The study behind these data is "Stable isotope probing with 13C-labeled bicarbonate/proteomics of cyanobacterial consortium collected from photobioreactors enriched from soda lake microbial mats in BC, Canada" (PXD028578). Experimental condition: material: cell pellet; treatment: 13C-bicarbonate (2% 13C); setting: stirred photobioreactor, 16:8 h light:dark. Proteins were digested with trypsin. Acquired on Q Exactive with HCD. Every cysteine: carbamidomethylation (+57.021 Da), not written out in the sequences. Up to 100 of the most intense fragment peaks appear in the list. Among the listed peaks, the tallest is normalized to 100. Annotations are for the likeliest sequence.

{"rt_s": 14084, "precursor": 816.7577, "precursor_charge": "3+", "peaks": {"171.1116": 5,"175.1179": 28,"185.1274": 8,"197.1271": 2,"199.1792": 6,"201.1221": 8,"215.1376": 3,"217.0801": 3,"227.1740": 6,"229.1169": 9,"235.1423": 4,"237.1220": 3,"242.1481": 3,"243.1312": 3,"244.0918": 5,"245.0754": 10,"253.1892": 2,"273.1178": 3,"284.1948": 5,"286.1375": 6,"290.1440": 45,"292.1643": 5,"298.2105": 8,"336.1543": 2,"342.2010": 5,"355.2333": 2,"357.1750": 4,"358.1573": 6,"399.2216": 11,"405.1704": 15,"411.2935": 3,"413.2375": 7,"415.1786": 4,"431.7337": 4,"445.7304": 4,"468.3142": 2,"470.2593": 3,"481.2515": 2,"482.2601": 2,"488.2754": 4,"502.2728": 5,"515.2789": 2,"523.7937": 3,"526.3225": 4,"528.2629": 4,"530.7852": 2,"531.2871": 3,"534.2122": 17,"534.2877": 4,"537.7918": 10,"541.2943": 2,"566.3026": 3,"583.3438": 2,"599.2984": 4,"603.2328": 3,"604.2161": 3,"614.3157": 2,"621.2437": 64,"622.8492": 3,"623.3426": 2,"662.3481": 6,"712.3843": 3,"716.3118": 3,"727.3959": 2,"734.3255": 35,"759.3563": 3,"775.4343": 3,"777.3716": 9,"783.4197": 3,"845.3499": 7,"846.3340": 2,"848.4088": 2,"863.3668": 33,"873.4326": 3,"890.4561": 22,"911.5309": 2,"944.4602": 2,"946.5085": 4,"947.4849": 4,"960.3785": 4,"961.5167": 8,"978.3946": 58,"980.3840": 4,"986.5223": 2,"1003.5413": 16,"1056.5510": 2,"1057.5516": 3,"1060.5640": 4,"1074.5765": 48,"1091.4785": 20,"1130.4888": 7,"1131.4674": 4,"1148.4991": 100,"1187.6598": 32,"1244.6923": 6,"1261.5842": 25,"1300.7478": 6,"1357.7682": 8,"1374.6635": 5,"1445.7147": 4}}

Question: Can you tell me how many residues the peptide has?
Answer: A total of 21 residues.

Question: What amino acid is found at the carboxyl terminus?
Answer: Arginine, symbol R.

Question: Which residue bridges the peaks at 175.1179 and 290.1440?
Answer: A residue mass of 115.0269, that of aspartate (D), matches the observed gap of 115.0261.

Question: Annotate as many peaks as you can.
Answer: 171.1116 -> LG internal, 175.1179 -> y1, 185.1274 -> IA internal, 199.1792 -> II-CO internal, 201.1221 -> LS internal, 215.1376 -> EL-CO internal, 217.0801 -> SE internal, 227.1740 -> II internal, 229.1169 -> DI internal, 242.1481 -> LQ internal, 243.1312 -> EL internal, 244.0918 -> QD internal, 245.0754 -> DE internal, 273.1178 -> y2-NH3, 284.1948 -> ILG internal, 286.1375 -> GLD internal, 290.1440 -> y2, 292.1643 -> b2, 298.2105 -> IIA internal, 342.2010 -> DII internal, 355.2333 -> AILG internal, 357.1750 -> LQD internal, 358.1573 -> LDE internal, 399.2216 -> LGLD internal, 405.1704 -> y3, 411.2935 -> IIAI internal, 413.2375 -> DIIA internal, 415.1786 -> GLDE internal, 445.7304 -> b7(2+), 470.2593 -> LQDI internal, 502.2728 -> b8(2+), 534.2122 -> y4, 534.2877 -> b4, 537.7918 -> b9(2+), 603.2328 -> y5-H2O, 604.2161 -> y5-NH3, 621.2437 -> y5, 662.3481 -> b5, 716.3118 -> y6-H2O, 734.3255 -> y6, 759.3563 -> b6-H2O, 777.3716 -> b6, 863.3668 -> y7, 873.4326 -> b7-NH3, 890.4561 -> b7, 960.3785 -> y8-H2O, 978.3946 -> y8, 986.5223 -> b8-NH3, 1003.5413 -> b8, 1057.5516 -> b9-NH3, 1074.5765 -> b9, 1091.4785 -> y9, 1130.4888 -> y10-H2O, 1131.4674 -> y10-NH3, 1148.4991 -> y10, 1187.6598 -> b10, 1261.5842 -> y11, 1300.7478 -> b11, 1357.7682 -> b12, 1374.6635 -> y12, 1445.7147 -> y13

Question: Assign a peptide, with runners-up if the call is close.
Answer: YKELQDIIAILGLDELSEDDR
Estimated confidence: high

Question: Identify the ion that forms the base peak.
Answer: m/z 1148.4991 is due to y10, that is, the last 10 residues (GLDELSEDDR), charge 1+.

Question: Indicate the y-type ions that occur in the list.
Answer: y1, y2, y3, y4, y5, y6, y7, y8, y9, y10, y11, y12 and y13.

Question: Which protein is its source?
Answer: ATP synthase subunit beta (atpD, K9VF26, Phormidium nigroviride), residues 388 to 408 (other genes whose proteins hold it: 1).